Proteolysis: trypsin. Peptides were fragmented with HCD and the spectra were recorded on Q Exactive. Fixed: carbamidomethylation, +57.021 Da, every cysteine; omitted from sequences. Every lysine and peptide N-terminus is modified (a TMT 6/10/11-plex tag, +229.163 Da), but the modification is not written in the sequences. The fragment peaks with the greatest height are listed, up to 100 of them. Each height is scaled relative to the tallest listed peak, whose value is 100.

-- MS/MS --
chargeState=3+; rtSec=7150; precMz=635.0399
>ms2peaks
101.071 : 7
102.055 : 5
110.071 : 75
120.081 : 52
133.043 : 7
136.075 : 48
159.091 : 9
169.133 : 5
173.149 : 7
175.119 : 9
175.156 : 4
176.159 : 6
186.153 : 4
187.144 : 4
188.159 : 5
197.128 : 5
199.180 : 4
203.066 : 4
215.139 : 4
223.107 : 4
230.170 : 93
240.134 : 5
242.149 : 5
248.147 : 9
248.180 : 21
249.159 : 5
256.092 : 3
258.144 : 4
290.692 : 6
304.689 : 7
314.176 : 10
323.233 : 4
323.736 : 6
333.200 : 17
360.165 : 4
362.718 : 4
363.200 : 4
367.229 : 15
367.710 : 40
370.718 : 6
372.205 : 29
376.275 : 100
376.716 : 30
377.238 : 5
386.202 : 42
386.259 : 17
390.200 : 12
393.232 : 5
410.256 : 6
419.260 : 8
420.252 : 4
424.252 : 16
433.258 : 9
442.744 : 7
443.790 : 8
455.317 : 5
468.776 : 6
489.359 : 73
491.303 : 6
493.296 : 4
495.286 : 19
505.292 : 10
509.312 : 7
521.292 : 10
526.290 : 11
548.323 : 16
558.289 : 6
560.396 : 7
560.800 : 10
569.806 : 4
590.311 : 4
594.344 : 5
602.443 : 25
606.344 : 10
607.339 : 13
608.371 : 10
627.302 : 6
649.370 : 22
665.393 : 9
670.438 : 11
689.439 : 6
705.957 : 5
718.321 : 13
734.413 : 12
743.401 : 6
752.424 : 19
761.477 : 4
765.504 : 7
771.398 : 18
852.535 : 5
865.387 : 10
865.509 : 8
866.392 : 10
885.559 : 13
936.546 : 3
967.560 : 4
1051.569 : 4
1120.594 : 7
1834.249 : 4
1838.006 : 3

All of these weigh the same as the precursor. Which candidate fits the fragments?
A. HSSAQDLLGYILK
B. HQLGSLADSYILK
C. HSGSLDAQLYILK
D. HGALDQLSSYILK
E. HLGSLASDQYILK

Answer: B, HQLGSLADSYILK.

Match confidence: 0.99
Fragment annotation: 101.07 imm Q | 110.07 imm H | 136.08 imm Y | 203.07 internal-DS | 230.17 cleaved tag | 240.13 internal-LGS-H2O | 242.15 internal-QL | 248.15 b2^2 | 258.14 internal-LGS | 304.69 b3^2 | 333.20 b4^2 | 367.23 b1 | 367.71 b5-H2O^2 | 376.28 y1 | 376.72 b5^2 | 386.20 internal-QLGS | 424.25 b6-H2O^2 | 433.26 b6^2 | 468.78 b7^2 | 489.36 y2 | 495.29 b2 | 526.29 b8^2 | 560.80 b9-H2O^2 | 569.81 b9^2 | 602.44 y3 | 608.37 b3 | 665.39 b4 | 734.41 b5-H2O | 752.42 b5 | 765.50 y4 | 852.54 y5 | 865.51 b6 | 936.55 b7 | 967.56 y6 | 1051.57 b8 | 1120.59 b9-H2O